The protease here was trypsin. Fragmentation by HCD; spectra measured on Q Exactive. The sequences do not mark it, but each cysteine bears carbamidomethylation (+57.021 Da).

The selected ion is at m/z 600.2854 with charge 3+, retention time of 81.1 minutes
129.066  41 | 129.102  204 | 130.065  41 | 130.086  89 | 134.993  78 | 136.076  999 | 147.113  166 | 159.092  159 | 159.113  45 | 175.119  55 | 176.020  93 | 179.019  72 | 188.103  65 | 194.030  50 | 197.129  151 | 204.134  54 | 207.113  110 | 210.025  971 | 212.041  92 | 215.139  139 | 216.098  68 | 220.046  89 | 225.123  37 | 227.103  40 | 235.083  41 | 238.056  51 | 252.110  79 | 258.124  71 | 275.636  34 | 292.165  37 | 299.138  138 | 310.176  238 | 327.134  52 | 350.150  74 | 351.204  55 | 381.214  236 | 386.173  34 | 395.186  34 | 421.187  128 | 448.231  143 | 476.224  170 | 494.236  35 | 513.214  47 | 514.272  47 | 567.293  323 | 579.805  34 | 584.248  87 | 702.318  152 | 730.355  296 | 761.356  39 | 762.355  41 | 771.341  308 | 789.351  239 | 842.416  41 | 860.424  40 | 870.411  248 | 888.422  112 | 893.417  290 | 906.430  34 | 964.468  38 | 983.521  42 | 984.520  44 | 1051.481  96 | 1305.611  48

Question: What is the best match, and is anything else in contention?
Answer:
1. EINHPESVYYWAYK (0.99)

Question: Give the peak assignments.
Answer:
- 147.113: y(1) +K
- 310.176: y(2) +Y
- 381.214: y(3) +A
- 567.293: y(4) +W
- 730.355: y(5) +Y
- 893.417: y(6) +Y
- 1305.611: y(10)
- 494.236: b(4)
- 906.430: b(8)
- 129.102: y(1)-H2O
- 130.086: y(1)-NH3
- 292.165: y(2)-H2O
- 275.636: y(4)-NH3 2+
- 225.123: b(2)-H2O
- 476.224: b(4)-H2O
- 702.318: b(6)-H2O
- 789.351: b(7)-H2O
- 888.422: b(8)-H2O
- 1051.481: b(9)-H2O
- 215.139: a(2)
- 227.103: internal PE
- 252.110: internal NH
- 258.124: internal WA
- 299.138: internal YY-CO
- 327.134: internal YY
- 350.150: internal YW
- 421.187: internal YWA
- 513.214: internal YYW
- 584.248: internal YYWA
- 136.076: Y immonium
- 159.092: W immonium

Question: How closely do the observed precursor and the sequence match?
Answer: The mass error is -1.0 ppm, as the calculated m/z is 600.2860.

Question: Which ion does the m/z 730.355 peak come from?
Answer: The peak at m/z 730.355 comes from y(5), that is, the last 5 residues (YWAYK), charge 1+.

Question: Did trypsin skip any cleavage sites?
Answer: No, none.

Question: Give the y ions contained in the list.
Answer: y1, y2, y3, y4, y5, y6 and y10.